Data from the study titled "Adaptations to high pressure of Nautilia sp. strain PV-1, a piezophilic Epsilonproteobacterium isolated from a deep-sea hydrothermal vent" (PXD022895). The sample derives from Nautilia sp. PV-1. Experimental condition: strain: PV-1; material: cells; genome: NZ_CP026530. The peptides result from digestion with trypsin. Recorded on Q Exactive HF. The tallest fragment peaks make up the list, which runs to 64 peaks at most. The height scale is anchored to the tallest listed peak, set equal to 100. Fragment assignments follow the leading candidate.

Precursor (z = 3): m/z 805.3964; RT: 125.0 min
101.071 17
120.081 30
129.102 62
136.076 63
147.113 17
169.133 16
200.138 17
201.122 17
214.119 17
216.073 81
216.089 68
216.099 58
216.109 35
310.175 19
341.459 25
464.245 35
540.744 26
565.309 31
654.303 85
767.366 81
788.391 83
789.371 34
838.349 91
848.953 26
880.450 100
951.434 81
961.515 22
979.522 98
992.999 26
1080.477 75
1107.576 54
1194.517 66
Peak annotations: [(147.113, "y(1)"), (565.309, "y(4)"), (767.366, "y(6)"), (880.450, "y(7)"), (979.522, "y(8)"), (1107.576, "y(9)"), (838.349, "b(7)"), (951.434, "b(8)"), (1080.477, "b(9)"), (540.744, "b(9) 2+"), (1194.517, "b(10)"), (654.303, "b(11) 2+"), (129.102, "y(1)-H2O"), (961.515, "y(8)-H2O"), (201.122, "internal LS"), (101.071, "immonium Q"), (120.081, "immonium F")]
Sequence: RFC[+57.0215]STEGIENLQVLSDFRDK, confident, 99%
Mods: carbamidomethylation on C3
Molecular formula: C103H164N30O35S
Calculated monoisotopic mass: 2413.1696 Da
Error: -0.9 ppm
Bonds covered: 10 of 19
Protein: Thiol peroxidase (tpx, B9L725)
Position in protein: 93-112
Measured neutral mass: 2413.167 Da
Order not fixed by the main ion series: R1-G7, S15-D16, F17-D19